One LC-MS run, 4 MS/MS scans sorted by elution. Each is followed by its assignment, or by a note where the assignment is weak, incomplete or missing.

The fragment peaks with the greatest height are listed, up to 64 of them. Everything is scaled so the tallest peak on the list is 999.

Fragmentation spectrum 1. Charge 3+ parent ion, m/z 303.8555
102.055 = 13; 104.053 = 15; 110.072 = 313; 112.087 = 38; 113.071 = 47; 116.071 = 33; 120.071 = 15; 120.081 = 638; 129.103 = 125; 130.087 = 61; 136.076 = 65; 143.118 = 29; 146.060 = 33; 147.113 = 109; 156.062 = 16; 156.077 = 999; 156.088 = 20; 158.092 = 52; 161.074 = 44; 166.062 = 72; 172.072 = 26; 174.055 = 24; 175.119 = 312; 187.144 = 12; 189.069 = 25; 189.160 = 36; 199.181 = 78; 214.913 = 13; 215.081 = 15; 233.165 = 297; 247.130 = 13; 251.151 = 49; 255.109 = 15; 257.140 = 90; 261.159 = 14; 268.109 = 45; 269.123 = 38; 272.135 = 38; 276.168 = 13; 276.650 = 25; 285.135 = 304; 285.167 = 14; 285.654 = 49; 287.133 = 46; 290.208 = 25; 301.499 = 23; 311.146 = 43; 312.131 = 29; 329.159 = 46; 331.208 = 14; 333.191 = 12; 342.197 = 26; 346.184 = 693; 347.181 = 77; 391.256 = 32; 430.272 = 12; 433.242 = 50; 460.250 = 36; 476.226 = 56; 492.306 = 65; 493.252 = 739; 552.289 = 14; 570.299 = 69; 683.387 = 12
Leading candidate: ILLGH(+57.02)ATK
ID confidence: possible
Peak assignments:
102.055 = 13 <unknown>; 104.053 = 15 <unknown>; 110.072 = 313 <imm. H>; 112.087 = 38 <unknown>; 113.071 = 47 <unknown>; 116.071 = 33 <y2-NH3++>; 120.071 = 15 <unknown>; 120.081 = 638 <unknown>; 129.103 = 125 <y1-H2O>; 130.087 = 61 <y1-NH3>; 136.076 = 65 <unknown>; 143.118 = 29 <unknown>; 146.060 = 33 <unknown>; 147.113 = 109 <y1>; 156.062 = 16 <unknown>; 156.077 = 999 <unknown>; 156.088 = 20 <unknown>; 158.092 = 52 <unknown>; 161.074 = 44 <unknown>; 166.062 = 72 <unknown>; 172.072 = 26 <unknown>; 174.055 = 24 <unknown>; 175.119 = 312 <unknown>; 187.144 = 12 <unknown>; 189.069 = 25 <unknown>; 189.160 = 36 <unknown>; 199.181 = 78 <a2>; 214.913 = 13 <unknown>; 215.081 = 15 <unknown>; 233.165 = 297 <unknown>; 247.130 = 13 <unknown>; 251.151 = 49 <unknown>; 255.109 = 15 <unknown>; 257.140 = 90 <y4++>; 261.159 = 14 <unknown>; 268.109 = 45 <unknown>; 269.123 = 38 <unknown>; 272.135 = 38 <unknown>; 276.168 = 13 <unknown>; 276.650 = 25 <y5-H2O++>; 285.135 = 304 <unknown>; 285.167 = 14 <unknown>; 285.654 = 49 <y5++>; 287.133 = 46 <unknown>; 290.208 = 25 <unknown>; 301.499 = 23 <unknown>; 311.146 = 43 <unknown>; 312.131 = 29 <unknown>; 329.159 = 46 <unknown>; 331.208 = 14 <unknown>; 333.191 = 12 <y6-H2O++>; 342.197 = 26 <y6++>; 346.184 = 693 <unknown>; 347.181 = 77 <unknown>; 391.256 = 32 <unknown>; 430.272 = 12 <unknown>; 433.242 = 50 <unknown>; 460.250 = 36 <unknown>; 476.226 = 56 <unknown>; 492.306 = 65 <unknown>; 493.252 = 739 <unknown>; 552.289 = 14 <y5-H2O>; 570.299 = 69 <y5>; 683.387 = 12 <y6>

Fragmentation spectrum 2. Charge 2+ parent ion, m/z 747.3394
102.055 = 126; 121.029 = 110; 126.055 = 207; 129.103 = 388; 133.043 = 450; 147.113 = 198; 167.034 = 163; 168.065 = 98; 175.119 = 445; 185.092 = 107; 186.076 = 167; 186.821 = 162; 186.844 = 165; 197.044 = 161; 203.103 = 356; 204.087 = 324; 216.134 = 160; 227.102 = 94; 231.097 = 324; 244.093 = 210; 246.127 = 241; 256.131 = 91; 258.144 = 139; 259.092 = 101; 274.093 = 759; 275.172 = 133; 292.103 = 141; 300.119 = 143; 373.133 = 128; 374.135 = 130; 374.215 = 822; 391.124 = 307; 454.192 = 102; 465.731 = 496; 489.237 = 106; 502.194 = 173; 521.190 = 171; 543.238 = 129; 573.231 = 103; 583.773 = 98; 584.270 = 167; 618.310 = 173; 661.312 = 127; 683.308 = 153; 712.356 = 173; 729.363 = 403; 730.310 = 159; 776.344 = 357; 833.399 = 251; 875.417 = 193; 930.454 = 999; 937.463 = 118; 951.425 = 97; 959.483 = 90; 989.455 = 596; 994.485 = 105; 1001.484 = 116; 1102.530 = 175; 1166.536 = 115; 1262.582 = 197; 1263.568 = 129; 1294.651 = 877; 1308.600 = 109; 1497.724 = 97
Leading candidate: TEC(+57.02)INVDQEEQK selected as M+1
ID confidence: probable
Formula: C59H97N17O26S
Bonds covered: 8 of 11
Peak assignments:
102.055 = 126 <imm. E>; 121.029 = 110 <unknown>; 126.055 = 207 <unknown>; 129.103 = 388 <y1-H2O>; 133.043 = 450 <imm. C(cam)>; 147.113 = 198 <y1>; 167.034 = 163 <unknown>; 168.065 = 98 <unknown>; 175.119 = 445 <unknown>; 185.092 = 107 <unknown>; 186.076 = 167 <unknown>; 186.821 = 162 <unknown>; 186.844 = 165 <unknown>; 197.044 = 161 <unknown>; 203.103 = 356 <a2>; 204.087 = 324 <unknown>; 216.134 = 160 <unknown>; 227.102 = 94 <unknown>; 231.097 = 324 <b2>; 244.093 = 210 <unknown>; 246.127 = 241 <unknown>; 256.131 = 91 <unknown>; 258.144 = 139 <y2-NH3>; 259.092 = 101 <unknown>; 274.093 = 759 <unknown>; 275.172 = 133 <y2>; 292.103 = 141 <unknown>; 300.119 = 143 <unknown>; 373.133 = 128 <int. DQE>; 374.135 = 130 <unknown>; 374.215 = 822 <unknown>; 391.124 = 307 <b3>; 454.192 = 102 <unknown>; 465.731 = 496 <unknown>; 489.237 = 106 <unknown>; 502.194 = 173 <unknown>; 521.190 = 171 <unknown>; 543.238 = 129 <unknown>; 573.231 = 103 <unknown>; 583.773 = 98 <unknown>; 584.270 = 167 <unknown>; 618.310 = 173 <unknown>; 661.312 = 127 <y5>; 683.308 = 153 <unknown>; 712.356 = 173 <unknown>; 729.363 = 403 <unknown>; 730.310 = 159 <unknown>; 776.344 = 357 <y6>; 833.399 = 251 <unknown>; 875.417 = 193 <y7>; 930.454 = 999 <unknown>; 937.463 = 118 <unknown>; 951.425 = 97 <unknown>; 959.483 = 90 <unknown>; 989.455 = 596 <y8>; 994.485 = 105 <unknown>; 1001.484 = 116 <unknown>; 1102.530 = 175 <y9>; 1166.536 = 115 <unknown>; 1262.582 = 197 <y10>; 1263.568 = 129 <unknown>; 1294.651 = 877 <unknown>; 1308.600 = 109 <unknown>; 1497.724 = 97 <unknown>

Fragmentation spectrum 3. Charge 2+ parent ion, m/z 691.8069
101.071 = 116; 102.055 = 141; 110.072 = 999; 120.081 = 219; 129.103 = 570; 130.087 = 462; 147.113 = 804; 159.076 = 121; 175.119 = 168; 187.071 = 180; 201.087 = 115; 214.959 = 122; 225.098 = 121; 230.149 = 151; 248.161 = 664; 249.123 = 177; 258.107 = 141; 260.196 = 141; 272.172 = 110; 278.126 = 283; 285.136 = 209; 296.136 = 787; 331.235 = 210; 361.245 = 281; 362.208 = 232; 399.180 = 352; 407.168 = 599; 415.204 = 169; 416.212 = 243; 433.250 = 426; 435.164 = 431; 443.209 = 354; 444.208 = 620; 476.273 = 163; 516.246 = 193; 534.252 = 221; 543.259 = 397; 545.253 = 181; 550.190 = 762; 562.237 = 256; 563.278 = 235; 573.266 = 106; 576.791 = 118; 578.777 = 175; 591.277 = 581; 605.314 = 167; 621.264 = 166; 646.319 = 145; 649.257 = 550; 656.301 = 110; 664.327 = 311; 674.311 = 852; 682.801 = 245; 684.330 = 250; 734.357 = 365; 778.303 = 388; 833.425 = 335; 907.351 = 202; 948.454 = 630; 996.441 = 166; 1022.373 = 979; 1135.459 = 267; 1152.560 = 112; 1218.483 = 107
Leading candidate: ED(-18.01)AHDVEEDLTK
ID confidence: likely
Next best: E(-18.01)DAHDVEEDLTK [unlikely]
Peak assignments, taking the likeliest candidate:
101.071 = 116 <unknown>; 102.055 = 141 <a1>; 110.072 = 999 <imm. H>; 120.081 = 219 <unknown>; 129.103 = 570 <y1-H2O>; 130.087 = 462 <y1-NH3>; 147.113 = 804 <y1>; 159.076 = 121 <unknown>; 175.119 = 168 <unknown>; 187.071 = 180 <unknown>; 201.087 = 115 <unknown>; 214.959 = 122 <unknown>; 225.098 = 121 <unknown>; 230.149 = 151 <y2-H2O>; 248.161 = 664 <y2>; 249.123 = 177 <unknown>; 258.107 = 141 <unknown>; 260.196 = 141 <unknown>; 272.172 = 110 <unknown>; 278.126 = 283 <unknown>; 285.136 = 209 <unknown>; 296.136 = 787 <unknown>; 331.235 = 210 <unknown>; 361.245 = 281 <y3>; 362.208 = 232 <unknown>; 399.180 = 352 <unknown>; 407.168 = 599 <a4>; 415.204 = 169 <unknown>; 416.212 = 243 <unknown>; 433.250 = 426 <unknown>; 435.164 = 431 <b4>; 443.209 = 354 <unknown>; 444.208 = 620 <unknown>; 476.273 = 163 <y4>; 516.246 = 193 <unknown>; 534.252 = 221 <y9-H2O++>; 543.259 = 397 <y9++>; 545.253 = 181 <unknown>; 550.190 = 762 <b5>; 562.237 = 256 <unknown>; 563.278 = 235 <unknown>; 573.266 = 106 <unknown>; 576.791 = 118 <unknown>; 578.777 = 175 <y10++>; 591.277 = 581 <unknown>; 605.314 = 167 <y5>; 621.264 = 166 <a6>; 646.319 = 145 <unknown>; 649.257 = 550 <b6>; 656.301 = 110 <unknown>; 664.327 = 311 <unknown>; 674.311 = 852 <unknown>; 682.801 = 245 <precursor-H2O++>; 684.330 = 250 <unknown>; 734.357 = 365 <y6>; 778.303 = 388 <b7>; 833.425 = 335 <y7>; 907.351 = 202 <b8>; 948.454 = 630 <y8>; 996.441 = 166 <unknown>; 1022.373 = 979 <b9>; 1135.459 = 267 <b10>; 1152.560 = 112 <unknown>; 1218.483 = 107 <b11-H2O>

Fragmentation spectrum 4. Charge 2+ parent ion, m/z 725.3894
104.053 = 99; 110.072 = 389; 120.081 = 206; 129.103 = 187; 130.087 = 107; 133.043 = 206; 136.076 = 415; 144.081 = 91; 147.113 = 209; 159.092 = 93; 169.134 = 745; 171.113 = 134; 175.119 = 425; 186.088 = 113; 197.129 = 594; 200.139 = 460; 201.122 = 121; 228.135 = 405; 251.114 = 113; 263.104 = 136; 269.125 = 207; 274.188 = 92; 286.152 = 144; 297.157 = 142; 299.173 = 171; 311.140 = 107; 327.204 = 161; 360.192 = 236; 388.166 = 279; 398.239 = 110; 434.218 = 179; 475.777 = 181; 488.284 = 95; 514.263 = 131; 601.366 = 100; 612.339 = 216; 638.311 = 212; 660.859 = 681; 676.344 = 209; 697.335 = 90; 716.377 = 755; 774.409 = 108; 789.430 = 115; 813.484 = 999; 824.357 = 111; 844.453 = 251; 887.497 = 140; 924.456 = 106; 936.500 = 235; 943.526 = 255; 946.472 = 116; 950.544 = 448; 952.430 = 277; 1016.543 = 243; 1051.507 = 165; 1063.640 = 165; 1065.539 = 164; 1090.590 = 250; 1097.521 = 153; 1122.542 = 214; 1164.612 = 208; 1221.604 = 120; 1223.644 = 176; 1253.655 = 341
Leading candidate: PVYFVQDINAGVK
ID confidence: confident
Formula: C68H104N16O19
Mass error: -1.5 ppm
Bonds covered: 7 of 12
Organism: Gallus gallus
Peak assignments:
104.053 = 99 <unknown>; 110.072 = 389 <unknown>; 120.081 = 206 <imm. F>; 129.103 = 187 <y1-H2O>; 130.087 = 107 <y1-NH3>; 133.043 = 206 <unknown>; 136.076 = 415 <imm. Y>; 144.081 = 91 <unknown>; 147.113 = 209 <y1>; 159.092 = 93 <unknown>; 169.134 = 745 <a2>; 171.113 = 134 <unknown>; 175.119 = 425 <unknown>; 186.088 = 113 <unknown>; 197.129 = 594 <b2>; 200.139 = 460 <unknown>; 201.122 = 121 <unknown>; 228.135 = 405 <int. AGV>; 251.114 = 113 <unknown>; 263.104 = 136 <unknown>; 269.125 = 207 <unknown>; 274.188 = 92 <unknown>; 286.152 = 144 <unknown>; 297.157 = 142 <unknown>; 299.173 = 171 <int. INA>; 311.140 = 107 <unknown>; 327.204 = 161 <unknown>; 360.192 = 236 <b3>; 388.166 = 279 <unknown>; 398.239 = 110 <unknown>; 434.218 = 179 <unknown>; 475.777 = 181 <unknown>; 488.284 = 95 <y5>; 514.263 = 131 <unknown>; 601.366 = 100 <y6>; 612.339 = 216 <unknown>; 638.311 = 212 <unknown>; 660.859 = 681 <unknown>; 676.344 = 209 <unknown>; 697.335 = 90 <unknown>; 716.377 = 755 <unknown>; 774.409 = 108 <unknown>; 789.430 = 115 <unknown>; 813.484 = 999 <unknown>; 824.357 = 111 <unknown>; 844.453 = 251 <y8>; 887.497 = 140 <unknown>; 924.456 = 106 <unknown>; 936.500 = 235 <unknown>; 943.526 = 255 <y9>; 946.472 = 116 <unknown>; 950.544 = 448 <unknown>; 952.430 = 277 <unknown>; 1016.543 = 243 <unknown>; 1051.507 = 165 <unknown>; 1063.640 = 165 <unknown>; 1065.539 = 164 <unknown>; 1090.590 = 250 <y10>; 1097.521 = 153 <unknown>; 1122.542 = 214 <unknown>; 1164.612 = 208 <unknown>; 1221.604 = 120 <unknown>; 1223.644 = 176 <unknown>; 1253.655 = 341 <y11>

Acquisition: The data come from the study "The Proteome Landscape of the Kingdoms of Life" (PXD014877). Automated in-StageTip (PreOmics iST) lysis, reduction and alkylation at 95 °C, trypsin/LysC digestion; eukaryotic peptides fractionated into 8 high-pH reversed-phase fractions; nanoLC on uPAC micropillar columns, label-free DDA on Q Exactive HF-X. Experimental condition: organism: Gallus gallus; fraction: high-pH fraction 7. The peptides result from digestion with trypsin. Tandem mass spectra were obtained by HCD.